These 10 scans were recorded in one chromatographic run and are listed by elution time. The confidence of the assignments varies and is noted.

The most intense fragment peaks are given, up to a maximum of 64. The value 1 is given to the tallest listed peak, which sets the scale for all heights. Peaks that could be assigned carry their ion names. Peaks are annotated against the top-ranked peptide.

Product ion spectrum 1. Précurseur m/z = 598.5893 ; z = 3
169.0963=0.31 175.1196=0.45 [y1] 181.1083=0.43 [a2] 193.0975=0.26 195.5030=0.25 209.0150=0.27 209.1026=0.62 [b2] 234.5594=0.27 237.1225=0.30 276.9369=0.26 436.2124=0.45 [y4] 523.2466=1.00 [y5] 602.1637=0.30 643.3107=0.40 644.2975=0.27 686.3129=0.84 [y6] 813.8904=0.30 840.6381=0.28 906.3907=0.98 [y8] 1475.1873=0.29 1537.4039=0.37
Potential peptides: {"AHPGNM(ox)TYGYYSSSSR": "good"}
Modifications: oxidation on M6; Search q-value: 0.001; Neutral mass: 1792.746 Da; Order taken from the database: A1-H2, P3-Y8, G9-Y10

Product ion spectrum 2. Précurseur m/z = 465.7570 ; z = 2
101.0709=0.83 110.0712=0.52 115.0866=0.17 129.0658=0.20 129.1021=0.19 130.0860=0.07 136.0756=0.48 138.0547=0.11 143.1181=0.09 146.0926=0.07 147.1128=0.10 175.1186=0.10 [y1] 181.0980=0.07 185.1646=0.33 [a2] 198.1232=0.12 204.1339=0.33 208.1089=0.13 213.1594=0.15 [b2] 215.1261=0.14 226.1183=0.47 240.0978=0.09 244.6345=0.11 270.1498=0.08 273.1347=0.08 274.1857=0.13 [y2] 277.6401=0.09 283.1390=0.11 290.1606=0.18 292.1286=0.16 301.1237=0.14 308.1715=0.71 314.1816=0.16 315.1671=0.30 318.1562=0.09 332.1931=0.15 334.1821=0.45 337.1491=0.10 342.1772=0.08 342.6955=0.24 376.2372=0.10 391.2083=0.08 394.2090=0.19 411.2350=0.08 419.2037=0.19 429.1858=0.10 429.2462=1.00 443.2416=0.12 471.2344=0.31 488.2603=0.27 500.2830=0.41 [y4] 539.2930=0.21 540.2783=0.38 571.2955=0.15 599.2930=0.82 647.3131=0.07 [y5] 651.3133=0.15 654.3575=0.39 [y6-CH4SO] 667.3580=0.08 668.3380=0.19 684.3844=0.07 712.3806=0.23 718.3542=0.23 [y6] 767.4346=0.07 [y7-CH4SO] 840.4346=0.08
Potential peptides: {"VLAM(ox)PEVR": "good"}
Modifications: oxidation on M4; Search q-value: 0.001; Neutral mass: 929.499 Da; Order taken from the database: V1-L2, P5-E6

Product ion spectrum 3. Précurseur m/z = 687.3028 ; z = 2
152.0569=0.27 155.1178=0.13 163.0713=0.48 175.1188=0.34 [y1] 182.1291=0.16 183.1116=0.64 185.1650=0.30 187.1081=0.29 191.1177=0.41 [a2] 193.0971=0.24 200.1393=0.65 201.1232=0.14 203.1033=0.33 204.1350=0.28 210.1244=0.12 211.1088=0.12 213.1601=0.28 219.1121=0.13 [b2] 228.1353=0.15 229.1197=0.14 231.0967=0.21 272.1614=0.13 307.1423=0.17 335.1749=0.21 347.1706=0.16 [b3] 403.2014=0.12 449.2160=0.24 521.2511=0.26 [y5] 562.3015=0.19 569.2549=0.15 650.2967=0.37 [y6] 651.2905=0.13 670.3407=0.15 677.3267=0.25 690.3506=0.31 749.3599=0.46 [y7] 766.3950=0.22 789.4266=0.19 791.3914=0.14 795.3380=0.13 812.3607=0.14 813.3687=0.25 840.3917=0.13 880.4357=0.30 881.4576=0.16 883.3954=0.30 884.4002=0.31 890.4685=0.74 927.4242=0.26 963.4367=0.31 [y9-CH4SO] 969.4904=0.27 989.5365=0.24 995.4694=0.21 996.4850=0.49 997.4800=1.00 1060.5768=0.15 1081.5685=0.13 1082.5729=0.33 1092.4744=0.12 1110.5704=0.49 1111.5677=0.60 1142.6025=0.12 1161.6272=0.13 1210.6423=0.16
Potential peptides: {"AFQMM(ox)VEAGSMR": "tentative", "AFQM(ox)MVEAGSMR": "speculative"}
Positional isomers that this scan does not fully resolve.
Neutral mass: 1372.591 Da

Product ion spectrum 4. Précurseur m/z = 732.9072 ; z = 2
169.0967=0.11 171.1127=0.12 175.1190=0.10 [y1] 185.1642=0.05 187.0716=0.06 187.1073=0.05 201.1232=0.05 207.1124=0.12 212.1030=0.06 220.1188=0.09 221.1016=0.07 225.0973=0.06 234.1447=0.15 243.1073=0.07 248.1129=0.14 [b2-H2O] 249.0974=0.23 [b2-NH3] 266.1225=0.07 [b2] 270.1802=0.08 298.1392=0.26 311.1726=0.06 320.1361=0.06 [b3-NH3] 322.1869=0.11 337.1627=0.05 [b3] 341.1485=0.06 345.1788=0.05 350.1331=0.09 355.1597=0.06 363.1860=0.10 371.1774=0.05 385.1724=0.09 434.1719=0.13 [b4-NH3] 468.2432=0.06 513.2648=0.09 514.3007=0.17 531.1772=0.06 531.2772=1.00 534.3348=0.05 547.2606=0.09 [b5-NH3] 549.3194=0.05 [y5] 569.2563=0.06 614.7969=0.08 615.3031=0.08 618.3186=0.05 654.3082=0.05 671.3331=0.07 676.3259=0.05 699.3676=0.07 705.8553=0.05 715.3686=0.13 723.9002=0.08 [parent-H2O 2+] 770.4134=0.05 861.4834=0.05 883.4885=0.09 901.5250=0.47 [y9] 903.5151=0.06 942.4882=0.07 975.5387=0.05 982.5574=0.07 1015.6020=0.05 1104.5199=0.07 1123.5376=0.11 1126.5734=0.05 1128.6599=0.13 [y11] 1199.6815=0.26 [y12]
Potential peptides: {"QHANLPVGVGFGIR": "good"}
Modifications: none; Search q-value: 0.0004; Neutral mass: 1463.800 Da; Order taken from the database: Q1-H2, N4-L5, P6-V9, G10-I13

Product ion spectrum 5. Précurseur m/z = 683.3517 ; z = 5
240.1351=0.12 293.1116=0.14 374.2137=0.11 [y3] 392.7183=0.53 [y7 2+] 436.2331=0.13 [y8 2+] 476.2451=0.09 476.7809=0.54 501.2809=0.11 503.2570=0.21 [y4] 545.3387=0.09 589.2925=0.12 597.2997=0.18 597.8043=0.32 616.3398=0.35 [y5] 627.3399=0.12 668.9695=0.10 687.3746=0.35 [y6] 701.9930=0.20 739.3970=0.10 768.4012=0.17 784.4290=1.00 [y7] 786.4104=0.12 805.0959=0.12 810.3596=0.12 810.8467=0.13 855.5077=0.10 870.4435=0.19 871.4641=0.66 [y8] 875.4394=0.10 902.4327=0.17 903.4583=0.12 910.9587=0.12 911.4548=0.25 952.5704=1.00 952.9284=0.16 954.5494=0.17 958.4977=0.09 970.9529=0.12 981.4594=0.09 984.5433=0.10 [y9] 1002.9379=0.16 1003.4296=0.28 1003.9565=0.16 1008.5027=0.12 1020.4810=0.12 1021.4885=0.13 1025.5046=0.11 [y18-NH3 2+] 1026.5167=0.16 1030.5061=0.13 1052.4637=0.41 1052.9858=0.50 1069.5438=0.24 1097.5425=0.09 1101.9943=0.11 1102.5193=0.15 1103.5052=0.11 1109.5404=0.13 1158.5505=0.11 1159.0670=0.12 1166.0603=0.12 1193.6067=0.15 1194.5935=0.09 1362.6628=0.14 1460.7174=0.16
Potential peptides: {"ILVTGLNPHAGESGHM(ox)GREEIDVISPALEQAR": "tentative"}
Neutral mass: 3411.722 Da

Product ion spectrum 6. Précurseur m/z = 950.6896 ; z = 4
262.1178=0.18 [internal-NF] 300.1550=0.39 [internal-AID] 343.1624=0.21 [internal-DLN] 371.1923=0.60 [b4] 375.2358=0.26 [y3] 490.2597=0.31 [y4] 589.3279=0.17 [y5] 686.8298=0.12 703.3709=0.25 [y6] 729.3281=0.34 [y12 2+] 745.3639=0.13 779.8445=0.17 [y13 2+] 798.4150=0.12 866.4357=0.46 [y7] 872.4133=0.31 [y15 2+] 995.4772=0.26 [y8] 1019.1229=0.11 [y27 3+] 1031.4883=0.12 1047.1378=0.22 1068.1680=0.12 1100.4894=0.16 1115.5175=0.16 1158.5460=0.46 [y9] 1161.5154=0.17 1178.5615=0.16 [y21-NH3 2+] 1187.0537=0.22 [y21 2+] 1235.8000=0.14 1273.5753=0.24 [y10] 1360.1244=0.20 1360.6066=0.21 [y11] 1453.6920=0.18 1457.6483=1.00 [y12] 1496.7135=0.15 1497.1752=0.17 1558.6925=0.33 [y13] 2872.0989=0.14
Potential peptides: {"AAIDLNFSSVM(ox)M(ox)DGSLKEDGKTPSDYEYNVDVTR": "good"}
Modifications: oxidation on M11 and oxidation on M12; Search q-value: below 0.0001; Neutral mass: 3798.729 Da; Order taken from the database: A1-D4, L5-F7, S8-D13, G14-D19, G20-K21, V32-R34

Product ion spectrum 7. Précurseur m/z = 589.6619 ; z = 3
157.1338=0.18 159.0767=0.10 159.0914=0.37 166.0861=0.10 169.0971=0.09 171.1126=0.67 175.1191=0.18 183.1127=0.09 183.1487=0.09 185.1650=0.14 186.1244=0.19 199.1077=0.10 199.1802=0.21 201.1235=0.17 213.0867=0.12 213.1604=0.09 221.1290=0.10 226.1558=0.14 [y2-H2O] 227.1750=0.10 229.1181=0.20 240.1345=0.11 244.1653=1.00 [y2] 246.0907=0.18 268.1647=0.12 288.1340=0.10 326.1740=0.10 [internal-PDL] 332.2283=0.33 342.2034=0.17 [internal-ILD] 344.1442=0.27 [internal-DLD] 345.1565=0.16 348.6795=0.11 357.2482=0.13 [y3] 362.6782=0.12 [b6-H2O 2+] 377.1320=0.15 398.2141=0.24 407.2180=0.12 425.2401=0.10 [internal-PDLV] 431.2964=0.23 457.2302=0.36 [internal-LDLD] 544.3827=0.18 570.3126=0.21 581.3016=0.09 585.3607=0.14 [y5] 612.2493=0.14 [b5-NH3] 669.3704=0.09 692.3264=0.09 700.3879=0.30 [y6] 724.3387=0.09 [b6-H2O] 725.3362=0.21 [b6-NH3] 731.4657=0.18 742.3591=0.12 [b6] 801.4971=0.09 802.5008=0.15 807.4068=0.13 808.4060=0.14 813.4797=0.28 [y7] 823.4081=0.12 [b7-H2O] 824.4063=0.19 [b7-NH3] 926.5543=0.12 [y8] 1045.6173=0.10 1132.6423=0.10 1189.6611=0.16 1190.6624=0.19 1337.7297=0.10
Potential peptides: {"QC(cam)KPDLVILDLDIPK": "firm"}
Modifications: carbamidomethylation on C2; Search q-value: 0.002; Neutral mass: 1765.964 Da; Order taken from the database: Q1-L6, L11-D12, P14-K15

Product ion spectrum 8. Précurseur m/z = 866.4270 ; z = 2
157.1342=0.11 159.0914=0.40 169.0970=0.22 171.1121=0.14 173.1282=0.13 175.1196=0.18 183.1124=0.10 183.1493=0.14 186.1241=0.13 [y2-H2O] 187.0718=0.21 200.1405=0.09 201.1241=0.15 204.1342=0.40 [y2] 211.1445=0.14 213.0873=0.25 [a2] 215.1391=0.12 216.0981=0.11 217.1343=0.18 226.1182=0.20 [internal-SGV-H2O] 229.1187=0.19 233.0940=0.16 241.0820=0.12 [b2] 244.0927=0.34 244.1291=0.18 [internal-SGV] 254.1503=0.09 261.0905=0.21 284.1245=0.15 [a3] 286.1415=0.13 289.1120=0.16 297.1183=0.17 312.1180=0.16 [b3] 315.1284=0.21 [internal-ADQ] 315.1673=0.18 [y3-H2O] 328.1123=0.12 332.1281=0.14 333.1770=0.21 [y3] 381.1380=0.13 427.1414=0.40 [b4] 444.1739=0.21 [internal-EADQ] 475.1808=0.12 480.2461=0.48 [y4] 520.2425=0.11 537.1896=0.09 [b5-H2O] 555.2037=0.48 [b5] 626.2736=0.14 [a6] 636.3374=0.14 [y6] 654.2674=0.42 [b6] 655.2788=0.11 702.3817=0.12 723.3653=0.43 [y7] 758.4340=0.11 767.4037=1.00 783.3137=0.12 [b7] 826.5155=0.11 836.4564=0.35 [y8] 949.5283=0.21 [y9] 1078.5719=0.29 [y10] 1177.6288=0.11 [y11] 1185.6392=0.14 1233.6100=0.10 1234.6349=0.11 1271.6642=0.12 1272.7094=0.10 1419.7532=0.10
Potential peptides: {"(pyro)-QEADQVEILSGVFEGK": "firm"}
Modifications: cyclisation to pyroglutamate on the N-terminus; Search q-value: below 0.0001; Neutral mass: 1730.839 Da; Order taken from the database: Q1-E2, G11-V12, G15-K16

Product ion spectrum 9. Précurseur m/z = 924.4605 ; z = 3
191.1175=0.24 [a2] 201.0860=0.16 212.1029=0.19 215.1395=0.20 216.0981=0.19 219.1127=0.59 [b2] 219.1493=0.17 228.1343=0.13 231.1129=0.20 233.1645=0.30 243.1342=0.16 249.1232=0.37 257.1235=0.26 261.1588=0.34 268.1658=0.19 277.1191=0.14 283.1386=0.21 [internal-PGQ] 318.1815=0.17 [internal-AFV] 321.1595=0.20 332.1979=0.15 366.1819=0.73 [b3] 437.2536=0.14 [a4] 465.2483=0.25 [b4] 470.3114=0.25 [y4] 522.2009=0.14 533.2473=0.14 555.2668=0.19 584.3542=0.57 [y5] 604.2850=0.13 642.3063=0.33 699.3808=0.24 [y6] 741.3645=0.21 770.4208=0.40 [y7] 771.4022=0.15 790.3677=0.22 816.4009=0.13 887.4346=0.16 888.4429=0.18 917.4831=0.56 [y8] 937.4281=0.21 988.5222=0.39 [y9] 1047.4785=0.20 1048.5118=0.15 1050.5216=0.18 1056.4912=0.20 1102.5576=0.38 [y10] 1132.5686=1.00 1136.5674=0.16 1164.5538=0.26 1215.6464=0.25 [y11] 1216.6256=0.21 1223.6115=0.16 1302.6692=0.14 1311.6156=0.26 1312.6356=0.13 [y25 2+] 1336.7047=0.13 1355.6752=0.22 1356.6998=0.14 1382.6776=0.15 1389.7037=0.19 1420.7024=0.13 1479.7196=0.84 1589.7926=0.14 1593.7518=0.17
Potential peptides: {"FAFVFPGQGSQSVGM(ox)LNAFADNPVVR": "good"}
Modifications: oxidation on M15; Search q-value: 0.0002; Neutral mass: 2770.360 Da; Order taken from the database: F5-M15, P23-R26

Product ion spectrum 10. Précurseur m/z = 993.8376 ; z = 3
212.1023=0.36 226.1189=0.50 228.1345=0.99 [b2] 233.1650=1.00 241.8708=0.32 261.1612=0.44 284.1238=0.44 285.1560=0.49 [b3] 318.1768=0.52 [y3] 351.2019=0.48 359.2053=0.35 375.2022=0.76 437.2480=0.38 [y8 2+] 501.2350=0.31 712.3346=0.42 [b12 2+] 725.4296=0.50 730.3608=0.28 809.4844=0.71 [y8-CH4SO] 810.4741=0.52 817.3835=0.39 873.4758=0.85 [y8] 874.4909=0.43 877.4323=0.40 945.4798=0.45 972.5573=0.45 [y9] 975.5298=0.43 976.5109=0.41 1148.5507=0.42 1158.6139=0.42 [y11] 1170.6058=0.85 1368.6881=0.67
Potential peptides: {"NLGFDPLKDFEM(ox)VGEIADVPM(ox)VLVGNK": "good"}
Modifications: oxidation on M12 and oxidation on M21; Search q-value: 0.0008; Neutral mass: 2978.491 Da; Order taken from the database: N1-L2, F4-M12, V13-I16, A17-D18, P20-V24, G25-K27

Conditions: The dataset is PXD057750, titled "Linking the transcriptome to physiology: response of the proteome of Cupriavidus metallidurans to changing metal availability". The sample originates from Cupriavidus metallidurans CH34. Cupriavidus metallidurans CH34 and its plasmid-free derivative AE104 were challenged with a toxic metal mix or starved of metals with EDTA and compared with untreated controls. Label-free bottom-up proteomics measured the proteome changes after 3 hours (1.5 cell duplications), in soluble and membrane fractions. Sample conditions: medium: Tris-buffered mineral salt medium with sodium gluconate. Enzyme used for proteolysis: trypsin. Fragmentation was carried out by HCD, with Orbitrap Exploris 480 as the instrument.